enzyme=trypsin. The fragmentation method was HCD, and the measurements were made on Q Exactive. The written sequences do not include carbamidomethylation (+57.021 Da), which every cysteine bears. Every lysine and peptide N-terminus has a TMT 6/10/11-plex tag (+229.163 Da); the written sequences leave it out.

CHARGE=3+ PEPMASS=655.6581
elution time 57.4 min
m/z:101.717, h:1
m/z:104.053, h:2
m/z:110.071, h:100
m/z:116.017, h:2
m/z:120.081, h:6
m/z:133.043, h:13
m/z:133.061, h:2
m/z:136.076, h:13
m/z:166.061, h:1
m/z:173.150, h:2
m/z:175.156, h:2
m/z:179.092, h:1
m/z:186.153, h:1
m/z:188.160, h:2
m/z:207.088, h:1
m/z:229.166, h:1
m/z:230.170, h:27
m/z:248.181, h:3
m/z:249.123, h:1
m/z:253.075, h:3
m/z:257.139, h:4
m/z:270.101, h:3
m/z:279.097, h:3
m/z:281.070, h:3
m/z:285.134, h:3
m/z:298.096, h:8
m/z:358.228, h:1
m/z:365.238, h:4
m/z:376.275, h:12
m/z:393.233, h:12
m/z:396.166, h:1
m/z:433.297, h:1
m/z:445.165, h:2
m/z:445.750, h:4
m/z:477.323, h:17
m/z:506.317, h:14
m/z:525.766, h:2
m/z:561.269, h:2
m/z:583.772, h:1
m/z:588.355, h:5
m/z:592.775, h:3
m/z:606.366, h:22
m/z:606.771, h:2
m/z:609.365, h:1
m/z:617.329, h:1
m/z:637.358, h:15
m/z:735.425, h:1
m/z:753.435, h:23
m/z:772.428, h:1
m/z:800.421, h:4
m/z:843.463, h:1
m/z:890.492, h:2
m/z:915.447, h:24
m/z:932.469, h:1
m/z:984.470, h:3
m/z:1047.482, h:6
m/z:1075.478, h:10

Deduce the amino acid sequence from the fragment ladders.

Precursor m/z 655.6581 at 3+ works out to 1963.952 Da neutral mass.

With water plus a proton (19.018) as the starting point, the y ladder from the C-terminus reads:
y1 376.275: +357.257 = K(+229.16)
y2 477.323: +101.048 = T
y3 606.366: +129.043 = E
y4 753.435: +147.069 = F
y5 890.492: +137.057 = H
Between the last y ion and the whole peptide (MH+): 1074.47 = residues left unassigned

b series, read from the N-terminus, beginning at a proton (1.007):
b1 393.233: +392.226 = Y with the terminal +229.16
b2 506.317: +113.084 = L/I
b3 637.358: +131.041 = M
b4 800.421: +163.063 = Y
b5 915.447: +115.026 = D
b6 1075.478: +160.031 = C(+57.02)

The peptide comes out as YLMYDCHFETK, calculated mass 1963.958 Da. The steps do not tell L from I, so the letters chosen there are not shown by the ladders.

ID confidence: 0.99
Fragment matches: 110.071 is immonium H, 230.170 is whole tag, 915.447 is b5, 753.435 is y4, 606.366 is y3, 477.323 is y2, 637.358 is b3, 506.317 is b2, 136.076 is immonium Y, 133.043 is immonium C(cam), 376.275 is y1, 393.233 is b1, 1075.478 is b6, 298.096 is internal-CH, 120.081 is immonium F, 1047.482 is a6, 588.355 is y3-H2O, 800.421 is b4, 365.238 is a1, 445.750 is y5++, 257.139 is internal-HF-CO, 285.134 is internal-HF, 270.101 is internal-CH-CO, 279.097 is internal-YD, 104.053 is immonium M, 606.771 is b7++, 890.492 is y5, 525.766 is y6++, 445.165 is internal-CHF, 772.428 is a4, 609.365 is a3, 735.425 is y4-H2O